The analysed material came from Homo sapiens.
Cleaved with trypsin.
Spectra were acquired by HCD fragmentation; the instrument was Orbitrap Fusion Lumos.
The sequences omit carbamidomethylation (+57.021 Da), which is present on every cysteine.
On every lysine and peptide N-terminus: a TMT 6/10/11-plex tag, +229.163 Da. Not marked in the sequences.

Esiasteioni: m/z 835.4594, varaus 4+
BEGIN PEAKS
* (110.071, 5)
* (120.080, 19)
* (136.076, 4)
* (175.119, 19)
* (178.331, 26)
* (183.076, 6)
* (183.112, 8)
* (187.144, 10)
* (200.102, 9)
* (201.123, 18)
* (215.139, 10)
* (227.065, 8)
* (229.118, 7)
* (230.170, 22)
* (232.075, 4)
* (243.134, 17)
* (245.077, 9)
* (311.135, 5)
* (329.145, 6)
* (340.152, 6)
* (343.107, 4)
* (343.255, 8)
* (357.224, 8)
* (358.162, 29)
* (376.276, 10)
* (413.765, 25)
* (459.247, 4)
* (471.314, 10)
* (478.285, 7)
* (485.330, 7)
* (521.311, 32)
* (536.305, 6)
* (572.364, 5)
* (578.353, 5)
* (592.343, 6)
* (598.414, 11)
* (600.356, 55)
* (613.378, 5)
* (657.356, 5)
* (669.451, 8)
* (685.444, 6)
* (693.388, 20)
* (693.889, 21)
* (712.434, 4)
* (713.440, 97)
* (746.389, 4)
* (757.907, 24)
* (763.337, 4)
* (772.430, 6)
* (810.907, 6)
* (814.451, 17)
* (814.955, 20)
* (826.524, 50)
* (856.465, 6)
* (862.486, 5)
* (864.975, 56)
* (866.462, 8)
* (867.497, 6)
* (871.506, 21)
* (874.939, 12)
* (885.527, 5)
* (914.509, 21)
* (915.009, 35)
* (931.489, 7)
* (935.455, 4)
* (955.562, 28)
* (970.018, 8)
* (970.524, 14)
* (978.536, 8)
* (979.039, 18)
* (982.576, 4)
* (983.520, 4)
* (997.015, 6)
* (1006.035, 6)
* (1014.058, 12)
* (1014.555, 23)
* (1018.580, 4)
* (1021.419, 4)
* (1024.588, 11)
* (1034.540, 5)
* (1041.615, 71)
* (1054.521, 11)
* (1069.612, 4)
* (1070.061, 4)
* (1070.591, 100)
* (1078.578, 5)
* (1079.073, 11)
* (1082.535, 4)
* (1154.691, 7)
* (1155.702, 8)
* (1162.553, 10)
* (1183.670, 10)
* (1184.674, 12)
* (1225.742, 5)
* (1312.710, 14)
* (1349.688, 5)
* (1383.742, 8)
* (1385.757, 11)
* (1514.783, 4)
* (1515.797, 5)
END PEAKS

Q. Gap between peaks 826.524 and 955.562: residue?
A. Taking the difference yields 129.038, in agreement with glutamate (E), residue mass 129.043.

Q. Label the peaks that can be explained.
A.
| m/z | ion |
|---|---|
| 175.119 | y1 +R |
| 459.247 | y3 +FH |
| 1041.615 | y6 +PQK |
| 521.311 | y6²⁺ |
| 1154.691 | y7 +I |
| 1225.742 | y8 +A |
| 613.378 | y8²⁺ |
| 1385.757 | y9 +C |
| 693.388 | y9²⁺ |
| 757.907 | y10²⁺ +E |
| 814.451 | y11²⁺ +L |
| 864.975 | y12²⁺ +T |
| 914.509 | y13²⁺ +V |
| 978.536 | y14²⁺ +Q |
| 1014.058 | y15²⁺ +A |
| 1078.578 | y16²⁺ +E |
| 343.255 | b1 +I |
| 471.314 | b2 +Q |
| 600.356 | b3 +E |
| 713.440 | b4 +I |
| 826.524 | b5 +I |
| 955.562 | b6 +E |
| 1070.591 | b7 +D |
| 1183.670 | b8 +L |
| 1312.710 | b9 +E |
| 1383.742 | b10 +A |
| 1024.588 | y6-NH3 |
| 856.465 | y12-NH3²⁺ |
| 970.018 | y14-NH3²⁺ |
| 1070.061 | y16-NH3²⁺ |
| 572.364 | a3 |
| 685.444 | a4 |
| 183.112 | VT-H2O internal |
| 187.144 | TL-CO internal |
| 200.102 | AQ internal |
| 201.123 | VT internal |
| 215.139 | TL internal |
| 227.065 | ED-H2O internal |
| 229.118 | DL internal |
| 232.075 | CA internal |
| 243.134 | EI internal |
| 245.077 | ED internal |
| 311.135 | EAQ-H2O internal |
| 329.145 | EAQ internal |
| 340.152 | IED-H2O internal |
| 358.162 | IED internal |
| 110.071 | imm(H) |
| 120.080 | imm(F) |
| 230.170 | tag ion |
| 693.889 | y9²⁺ isotope |
| 814.955 | y11²⁺ isotope |
| 915.009 | y13²⁺ isotope |
| 970.524 | y14-NH3²⁺ isotope |
| 1014.555 | y15²⁺ isotope |
| 1079.073 | y16²⁺ isotope |
| 1155.702 | y7 isotope |
| 1184.674 | b8 isotope |

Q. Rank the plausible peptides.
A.
  IQEIIEDLEAQVTLECAIPQKFHR | 99%
Looks chimeric with: LAALASDFSEDMLQEKIEEMAEQER (4+), giving b3 485.330, b4 598.414, b5 669.451, y6 763.337, b7 871.506, b8 1018.580, y8 1021.419